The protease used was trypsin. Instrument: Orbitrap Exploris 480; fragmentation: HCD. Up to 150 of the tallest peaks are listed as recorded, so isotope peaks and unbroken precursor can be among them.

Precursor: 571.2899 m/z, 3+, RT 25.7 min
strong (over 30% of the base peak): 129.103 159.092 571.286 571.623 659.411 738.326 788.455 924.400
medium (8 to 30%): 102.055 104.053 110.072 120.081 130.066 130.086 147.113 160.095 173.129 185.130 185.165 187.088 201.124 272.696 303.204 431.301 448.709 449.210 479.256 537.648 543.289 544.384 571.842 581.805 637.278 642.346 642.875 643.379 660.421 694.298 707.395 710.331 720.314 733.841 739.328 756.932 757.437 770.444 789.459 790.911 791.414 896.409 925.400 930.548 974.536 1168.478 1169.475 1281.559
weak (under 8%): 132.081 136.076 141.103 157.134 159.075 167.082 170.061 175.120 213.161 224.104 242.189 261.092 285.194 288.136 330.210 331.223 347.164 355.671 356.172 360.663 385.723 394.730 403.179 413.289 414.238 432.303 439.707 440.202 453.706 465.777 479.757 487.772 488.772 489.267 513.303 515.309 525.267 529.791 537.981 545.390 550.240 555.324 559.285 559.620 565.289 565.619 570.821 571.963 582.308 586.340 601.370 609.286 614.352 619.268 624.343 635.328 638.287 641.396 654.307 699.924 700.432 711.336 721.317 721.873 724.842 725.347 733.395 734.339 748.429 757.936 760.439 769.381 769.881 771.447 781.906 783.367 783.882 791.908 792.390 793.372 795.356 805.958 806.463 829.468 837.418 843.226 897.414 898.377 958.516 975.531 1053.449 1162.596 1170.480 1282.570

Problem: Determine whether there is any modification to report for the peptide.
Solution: None to report.

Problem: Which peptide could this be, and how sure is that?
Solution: MDRFSTWEDLKGVK
Estimated confidence: 99%

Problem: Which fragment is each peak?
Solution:
147.113 → y1
303.204 → y3
431.301 → y4
544.384 → y5
272.696 → y5(2+)
659.411 → y6
330.210 → y6(2+)
788.455 → y7
394.730 → y7(2+)
974.536 → y8
487.772 → y8(2+)
581.805 → y10(2+)
733.395 → y12(2+)
489.267 → y12(3+)
790.911 → y13(2+)
403.179 → b3
550.240 → b4
637.278 → b5
738.326 → b6
924.400 → b7
1053.449 → b8
1168.478 → b9
1281.559 → b10
733.841 → b12(2+)
783.367 → b13(2+)
129.103 → y1-18
130.086 → y1-17
285.194 → y3-18
413.289 → y4-18
641.396 → y6-18
770.444 → y7-18
385.723 → y7-18(2+)
479.256 → y8-17(2+)
781.906 → y13-18(2+)
619.268 → b5-18
720.314 → b6-18
360.663 → b6-18(2+)
453.706 → b7-18(2+)
724.842 → b12-18(2+)
609.286 → a5
710.331 → a6
896.409 → a7
565.289 → parent-18(3+)
571.286 → parent(3+)
242.189 → internal-LK
288.136 → internal-TW
414.238 → internal-DLKG
102.055 → Imm-E
104.053 → Imm-M
120.081 → Imm-F
159.092 → Imm-W
160.095 → Imm-W M+1
432.303 → y4 M+1
479.757 → y8-17(2+) M+1
545.390 → y5 M+1
565.619 → parent-18(3+) M+1
571.623 → parent(3+) M+1
582.308 → y10(2+) M+1
638.287 → b5 M+1
711.336 → a6 M+1
721.317 → b6-18 M+1
725.347 → b12-18(2+) M+1
734.339 → b12(2+) M+1
739.328 → b6 M+1
771.447 → y7-18 M+1
789.459 → y7 M+1
791.414 → y13(2+) M+1
897.414 → a7 M+1
925.400 → b7 M+1
975.531 → y8 M+1
1169.475 → b9 M+1
1170.480 → b9 M+2
1282.570 → b10 M+1